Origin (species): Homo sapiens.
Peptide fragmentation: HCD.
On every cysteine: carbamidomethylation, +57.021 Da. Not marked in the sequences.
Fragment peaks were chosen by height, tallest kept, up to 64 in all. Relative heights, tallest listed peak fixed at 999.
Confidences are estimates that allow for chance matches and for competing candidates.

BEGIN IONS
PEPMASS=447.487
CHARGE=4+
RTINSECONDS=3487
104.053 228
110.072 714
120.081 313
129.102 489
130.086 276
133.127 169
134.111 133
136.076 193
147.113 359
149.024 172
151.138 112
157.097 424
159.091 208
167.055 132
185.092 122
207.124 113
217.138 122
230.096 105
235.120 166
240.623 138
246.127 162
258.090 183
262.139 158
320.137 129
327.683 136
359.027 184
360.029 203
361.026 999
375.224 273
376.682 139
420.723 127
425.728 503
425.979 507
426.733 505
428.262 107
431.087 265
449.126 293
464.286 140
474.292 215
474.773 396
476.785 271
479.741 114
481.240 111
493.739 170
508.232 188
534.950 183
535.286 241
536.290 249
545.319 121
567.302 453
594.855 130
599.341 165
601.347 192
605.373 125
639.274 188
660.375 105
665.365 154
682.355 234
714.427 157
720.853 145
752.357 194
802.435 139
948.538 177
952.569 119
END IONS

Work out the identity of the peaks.
y1 147.113; y4 464.286; y5 601.347; y6 714.427; y8 948.538; y8²⁺ 474.773; y11²⁺ 665.365; y13³⁺ 534.950; y14³⁺ 567.302; y14⁴⁺ 425.728; b2 185.092; y1-H2O 129.102; y1-NH3 130.086; a2 157.097; int(PCLH) 508.232; int(PCLHM) 639.274; int(PCLHML) 752.357; Imm-M 104.053; Imm-H 110.072; Imm-F 120.081; y14⁴⁺ isotope 425.979; y13³⁺ isotope 535.286

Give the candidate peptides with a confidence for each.
SPCLHMLPHLHFGLK
Probability: 0.99